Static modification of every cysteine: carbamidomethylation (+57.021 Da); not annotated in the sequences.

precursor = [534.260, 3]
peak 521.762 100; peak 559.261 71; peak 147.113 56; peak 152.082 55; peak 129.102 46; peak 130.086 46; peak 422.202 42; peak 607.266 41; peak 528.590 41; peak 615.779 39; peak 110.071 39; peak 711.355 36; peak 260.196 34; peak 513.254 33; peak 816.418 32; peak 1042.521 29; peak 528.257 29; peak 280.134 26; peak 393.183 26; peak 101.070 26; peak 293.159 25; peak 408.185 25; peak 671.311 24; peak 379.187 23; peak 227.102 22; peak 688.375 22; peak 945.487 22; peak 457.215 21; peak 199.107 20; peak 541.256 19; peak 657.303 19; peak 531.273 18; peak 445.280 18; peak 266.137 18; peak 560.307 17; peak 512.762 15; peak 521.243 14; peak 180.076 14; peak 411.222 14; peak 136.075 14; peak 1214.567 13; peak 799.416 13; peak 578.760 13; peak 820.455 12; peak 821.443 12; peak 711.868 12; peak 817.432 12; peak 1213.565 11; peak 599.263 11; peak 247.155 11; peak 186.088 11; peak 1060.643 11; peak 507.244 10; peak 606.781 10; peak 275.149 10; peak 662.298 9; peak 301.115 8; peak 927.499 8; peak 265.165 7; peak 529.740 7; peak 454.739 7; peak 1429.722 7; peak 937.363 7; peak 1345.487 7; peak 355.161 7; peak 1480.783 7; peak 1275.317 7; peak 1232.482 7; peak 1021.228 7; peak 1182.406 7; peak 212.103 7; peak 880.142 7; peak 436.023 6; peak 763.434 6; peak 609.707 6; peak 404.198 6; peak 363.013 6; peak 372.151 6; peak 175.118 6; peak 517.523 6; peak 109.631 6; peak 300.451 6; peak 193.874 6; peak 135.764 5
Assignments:
m/z 101.07: imm(Q)
m/z 110.07: imm(H)
m/z 129.10: y1-H2O
m/z 130.09: y1-NH3
m/z 147.11: y1
m/z 152.08: a1
m/z 180.08: b1
m/z 186.09: internal-GQ
m/z 199.11: internal-PE-CO
m/z 227.10: internal-PE
m/z 260.20: y2
m/z 265.17: a2
m/z 275.15: b2-H2O
m/z 280.13: b4 2+
m/z 293.16: b2
m/z 301.12: internal-QDG
m/z 355.16: internal-PEQ
m/z 372.15: internal-QQD
m/z 393.18: b6 2+
m/z 404.20: b3-H2O
m/z 422.20: b3
m/z 445.28: y4
m/z 457.22: b7 2+
m/z 512.76: y9-H2O 2+
m/z 513.25: y9-NH3 2+
m/z 521.24: b8 2+
m/z 521.76: y9 2+
m/z 528.26: p-H2O 3+
m/z 528.59: p-NH3 3+
m/z 541.26: b4-H2O
m/z 559.26: b4
m/z 560.31: y5
m/z 578.76: b9 2+
m/z 607.27: b10 2+
m/z 662.30: b11-H2O 2+
m/z 688.38: y6
m/z 711.36: y12 2+
m/z 816.42: y7
m/z 1042.52: y9
Possible sequences:
1) [+42.0106]-HLEHPEQQDGQLK [very high]
Formula: C68H105N21O24 | Monoisotopic mass: 1599.7641 Da | Intensity explained: 68% | Organism: Homo sapiens | Residues the ladder does not order: P5-E6

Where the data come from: This one is from Homo sapiens. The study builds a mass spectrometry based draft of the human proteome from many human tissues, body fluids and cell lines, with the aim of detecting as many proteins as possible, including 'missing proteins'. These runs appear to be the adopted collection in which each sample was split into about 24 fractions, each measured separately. Digestion of the proteins employed trypsin. The method of fragmentation was HCD.